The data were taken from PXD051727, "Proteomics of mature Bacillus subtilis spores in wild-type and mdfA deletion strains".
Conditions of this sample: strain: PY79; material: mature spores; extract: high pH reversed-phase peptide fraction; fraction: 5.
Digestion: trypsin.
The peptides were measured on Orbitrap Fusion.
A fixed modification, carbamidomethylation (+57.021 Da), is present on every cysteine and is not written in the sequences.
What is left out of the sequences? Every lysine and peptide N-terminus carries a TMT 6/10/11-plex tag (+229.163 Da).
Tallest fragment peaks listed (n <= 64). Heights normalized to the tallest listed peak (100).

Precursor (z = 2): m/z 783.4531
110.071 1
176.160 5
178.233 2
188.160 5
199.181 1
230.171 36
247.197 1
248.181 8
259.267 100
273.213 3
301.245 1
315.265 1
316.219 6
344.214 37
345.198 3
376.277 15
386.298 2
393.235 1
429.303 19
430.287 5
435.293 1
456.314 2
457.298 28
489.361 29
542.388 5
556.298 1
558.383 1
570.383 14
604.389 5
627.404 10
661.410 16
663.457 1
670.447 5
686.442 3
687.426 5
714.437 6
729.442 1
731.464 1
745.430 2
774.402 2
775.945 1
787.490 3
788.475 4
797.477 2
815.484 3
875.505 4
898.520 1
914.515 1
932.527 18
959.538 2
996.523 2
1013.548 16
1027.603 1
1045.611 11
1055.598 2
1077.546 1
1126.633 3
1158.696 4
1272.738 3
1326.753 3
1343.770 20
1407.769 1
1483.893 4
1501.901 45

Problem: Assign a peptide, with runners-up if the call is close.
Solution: NIIGSTM(ox)DLK 0.99

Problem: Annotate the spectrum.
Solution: 344.214 (b1) | 230.171 (cleaved tag) | 489.361 (y2) | 457.298 (b2) | 429.303 (a2) | 932.527 (y7-CH4SO) | 1013.548 (b8-CH4SO) | 376.277 (y1) | 570.383 (b3) | 1045.611 (y8-CH4SO) | 627.404 (b4) | 316.219 (a1) | 714.437 (b5) | 542.388 (a3) | 604.389 (y3) | 687.426 (y4-CH4SO) | 788.475 (y5-CH4SO) | 875.505 (y6-CH4SO) | 1158.696 (y9-CH4SO) | 787.490 (a6) | 815.484 (b6) | 686.442 (a5) | 1126.633 (b9-CH4SO) | 996.523 (y7) | 797.477 (b6-H2O) | 898.520 (b7-CH4SO) | 1077.546 (b8)

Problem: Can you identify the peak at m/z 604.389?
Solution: The ion observed at m/z 604.389 is y3. It represents the last 3 residues (DLK), charge 1+.

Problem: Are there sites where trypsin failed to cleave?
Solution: No.

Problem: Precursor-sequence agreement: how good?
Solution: The expected m/z is 783.4523, making the error +1.0 ppm.